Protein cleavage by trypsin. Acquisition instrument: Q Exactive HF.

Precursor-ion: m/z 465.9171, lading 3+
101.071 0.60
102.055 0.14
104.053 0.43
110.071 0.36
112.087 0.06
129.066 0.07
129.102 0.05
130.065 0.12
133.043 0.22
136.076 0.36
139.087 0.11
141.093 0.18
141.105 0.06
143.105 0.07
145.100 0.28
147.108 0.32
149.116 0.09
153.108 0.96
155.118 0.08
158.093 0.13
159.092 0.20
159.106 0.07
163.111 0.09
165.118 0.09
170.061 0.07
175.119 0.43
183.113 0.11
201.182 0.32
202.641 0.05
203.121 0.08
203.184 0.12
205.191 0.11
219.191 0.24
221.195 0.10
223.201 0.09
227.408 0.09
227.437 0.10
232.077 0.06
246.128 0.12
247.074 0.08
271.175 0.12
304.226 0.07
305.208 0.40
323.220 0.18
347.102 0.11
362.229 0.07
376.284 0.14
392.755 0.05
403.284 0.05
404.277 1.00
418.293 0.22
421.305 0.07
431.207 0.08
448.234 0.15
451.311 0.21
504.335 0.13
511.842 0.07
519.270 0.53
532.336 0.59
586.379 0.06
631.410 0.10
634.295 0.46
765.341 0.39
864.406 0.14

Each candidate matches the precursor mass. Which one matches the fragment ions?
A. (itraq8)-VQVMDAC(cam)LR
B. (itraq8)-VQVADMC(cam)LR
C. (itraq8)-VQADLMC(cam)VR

Candidate A. Compare the matched b and y ions: 9 for A, 7 for B and 4 for C.

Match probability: 99%
Peak labels:
mz,ion
175.119,y1
448.234,y3
519.270,y4
634.295,y5
765.341,y6
864.406,y7
404.277,b1
532.336,b2
631.410,b3
158.093,y1-17
271.175,y2-17
431.207,y3-17
376.284,a1
504.335,a2
347.102,internal DAC(cam)
101.071,imm. Q
104.053,imm. M
112.087,imm. R-17
133.043,imm. C(cam)